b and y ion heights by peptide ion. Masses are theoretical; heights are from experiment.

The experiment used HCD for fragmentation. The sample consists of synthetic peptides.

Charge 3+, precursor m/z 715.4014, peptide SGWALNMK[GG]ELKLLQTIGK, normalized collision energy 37
```text
145.0608 / 16 b2
147.1128 / 30 y1
204.1343 / 99 y2
317.2183 / 38 y3
331.1401 / 100 b3
402.1772 / 53 b4
418.2660 / 45 y4
507.3395 / 4 y9++
515.2612 / 10 b5
546.3246 / 26 y5
659.4086 / 33 y6
692.9297 / 19 y11++
758.4500 / 29 y12++
772.4927 / 40 y7
815.4714 / 41 y13++
872.0135 / 24 y14++
900.5877 / 32 y8
907.5320 / 42 y15++
914.4929 / 5 b15++
1013.6718 / 24 y9
1142.7144 / 29 y10
1384.8522 / 12 y11
1515.8927 / 5 y12
```

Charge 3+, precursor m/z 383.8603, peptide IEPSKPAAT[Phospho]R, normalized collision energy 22
```text
175.1190 / 2 y1
243.1339 / 50 b2
298.1336 / 2 y5++
362.1811 / 2 y6++
454.2235 / 100 y8++
518.7448 / 4 y9++
595.2599 / 17 y5
723.3549 / 1 y6
810.3870 / 2 y7
```

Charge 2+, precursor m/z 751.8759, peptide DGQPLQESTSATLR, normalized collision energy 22
```text
173.0557 / 3 b2
175.1190 / 2 y1
288.2030 / 2 y2
301.1143 / 14 b3
389.2507 / 3 y3
398.1670 / 2 b4
460.2878 / 2 y4
511.2511 / 5 b5
547.3198 / 3 y5
601.8224 / 100 y11++
639.3097 / 5 b6
648.3675 / 3 y6
665.8517 / 4 y12++
735.3995 / 9 y7
768.3522 / 3 b7
864.4421 / 11 y8
992.5007 / 9 y9
1105.5848 / 2 y10
1202.6376 / 25 y11
```

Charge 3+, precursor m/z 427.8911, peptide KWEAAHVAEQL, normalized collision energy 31
```text
132.1019 / 35 y1
315.1815 / 4 b2
348.6874 / 5 y6++
362.1823 / 76 b6++
411.7165 / 35 b7++
444.2242 / 3 b3
447.2350 / 100 b8++
511.7563 / 39 b9++
575.7856 / 4 b10++
586.2984 / 12 b5
723.3573 / 27 b6
822.4257 / 9 b7
893.4628 / 3 b8
```

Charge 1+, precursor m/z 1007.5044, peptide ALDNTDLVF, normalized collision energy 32
```text
185.1284 / 35 b2
300.1554 / 47 b3
414.1983 / 22 b4
515.2460 / 47 b5
630.2729 / 100 b6
743.3570 / 50 b7
842.4254 / 13 b8
```

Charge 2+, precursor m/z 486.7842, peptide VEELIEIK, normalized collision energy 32
```text
147.1128 / 35 y1
229.1183 / 62 b2
260.1969 / 100 y2
358.1609 / 19 b3
389.2395 / 33 y3
471.2449 / 4 b4
502.3235 / 24 y4
615.4076 / 21 y5
744.4502 / 56 y6
873.4928 / 37 y7
```

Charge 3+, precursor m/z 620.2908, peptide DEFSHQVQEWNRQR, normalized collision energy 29
```text
175.1190 / 8 y1
245.0768 / 50 b2
380.2041 / 14 y5++
392.1452 / 9 b3
444.7254 / 2 y6++
479.1772 / 2 b4
508.7547 / 8 y7++
558.2889 / 26 y8++
622.3182 / 58 y9++
690.8476 / 68 y10++
734.3636 / 100 y11++
744.2947 / 3 b6
807.8978 / 66 y12++
843.3632 / 3 b7
872.4191 / 2 y13++
```